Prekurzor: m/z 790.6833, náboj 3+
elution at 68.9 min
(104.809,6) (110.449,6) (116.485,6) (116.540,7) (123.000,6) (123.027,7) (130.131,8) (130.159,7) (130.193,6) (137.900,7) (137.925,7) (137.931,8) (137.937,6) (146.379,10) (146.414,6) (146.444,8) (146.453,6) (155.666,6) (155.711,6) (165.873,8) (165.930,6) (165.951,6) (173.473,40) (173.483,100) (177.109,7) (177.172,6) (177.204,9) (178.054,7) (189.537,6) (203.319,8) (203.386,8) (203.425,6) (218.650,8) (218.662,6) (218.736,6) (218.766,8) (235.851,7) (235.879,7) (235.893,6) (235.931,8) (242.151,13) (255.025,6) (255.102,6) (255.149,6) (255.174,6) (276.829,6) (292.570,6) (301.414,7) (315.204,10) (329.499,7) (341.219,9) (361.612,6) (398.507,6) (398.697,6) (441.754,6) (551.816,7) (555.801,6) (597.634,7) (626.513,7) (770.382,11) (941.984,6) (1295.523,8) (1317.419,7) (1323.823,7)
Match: IQVFAQDC[+57.0215]LGC[+57.0215]GSC[+57.0215]AEVC[+57.0215]PAK [uncertain]
Neutral mass: 2369.028 Da
Peak identities: b(2) (242.15); y(3) (315.20); b(3) (341.22); y(12) (1295.52)

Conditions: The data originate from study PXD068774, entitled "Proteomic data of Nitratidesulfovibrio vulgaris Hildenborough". Sample from Nitratidesulfovibrio vulgaris str. Hildenborough. Cell pellets freeze-thaw lysed, deoxycholate, DTT/IAA, in-solution trypsin digestion, BSA spike, C18 ziptip desalting; nanoLC C18 120-min gradient, Orbitrap Fusion positive mode, CID MS2 in ion trap, label-free. Experimental condition: strain: Hildenborough DSM 644; material: whole cell pellet; treatment: no sulfamethoxazole; dose: 0 µM; medium: hydrogen, acetate, sulfate; time: day 31, late stationary phase; extract: tryptic digest of crude extract. Protein cleavage by trypsin. Instrument: Orbitrap Fusion; fragmentation: HCD.